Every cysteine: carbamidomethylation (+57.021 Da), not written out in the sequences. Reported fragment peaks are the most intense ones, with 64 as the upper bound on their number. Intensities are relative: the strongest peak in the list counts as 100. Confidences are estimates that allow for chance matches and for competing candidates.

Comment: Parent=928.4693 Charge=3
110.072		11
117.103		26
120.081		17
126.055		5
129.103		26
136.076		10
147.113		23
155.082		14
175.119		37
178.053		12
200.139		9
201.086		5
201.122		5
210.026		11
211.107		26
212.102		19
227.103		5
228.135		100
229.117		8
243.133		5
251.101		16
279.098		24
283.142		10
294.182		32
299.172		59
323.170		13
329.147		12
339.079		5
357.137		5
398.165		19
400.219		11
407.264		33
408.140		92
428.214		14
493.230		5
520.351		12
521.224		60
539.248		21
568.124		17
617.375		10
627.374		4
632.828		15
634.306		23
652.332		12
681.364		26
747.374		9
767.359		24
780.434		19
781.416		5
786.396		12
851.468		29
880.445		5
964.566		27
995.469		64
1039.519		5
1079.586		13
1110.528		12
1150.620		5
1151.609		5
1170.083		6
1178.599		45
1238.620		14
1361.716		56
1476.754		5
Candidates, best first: {"VQAEPPQTDIDLDPNADLAYNSLKR": 0.99}
Elemental formula: C120H191N33O43 | Calculated monoisotopic mass: 2782.3774 Da | Mass error: +3.1 ppm | Matched intensity: 47% | Cleavages seen: 13 of 24 | Protein match: Unconventional myosin-Vb (MYO5B, Q9ULV0) | Protein positions: 1178-1202 | Residues whose order the peaks leave open: V1-Q2, P5-L12, N21-K24
Identified fragments: 136.076 -> imm Y; 175.119 -> y(1); 200.139 -> a(2); 211.107 -> b(2)-17; 228.135 -> b(2); 283.142 -> PNA internal; 299.172 -> b(3); 323.170 -> PPQ internal; 329.147 -> QAE internal; 398.165 -> DPNA internal; 400.219 -> a(4); 428.214 -> b(4); 539.248 -> PPQTD internal; 617.375 -> y(5); 632.828 -> y(11)^2+; 652.332 -> PPQTDI internal; 681.364 -> y(12)^2+; 780.434 -> y(6); 851.468 -> y(7); 964.566 -> y(8); 1079.586 -> y(9); 1150.620 -> y(10); 1170.083 -> y(21)-17^2+; 1178.599 -> y(21)^2+; 1361.716 -> y(12); 1476.754 -> y(13)

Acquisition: The sample was prepared from Homo sapiens. Sample conditions: material: colon tissue; method: LC-MS/MS, Q Exactive HF. The protease here was trypsin. Fragmentation was carried out by HCD.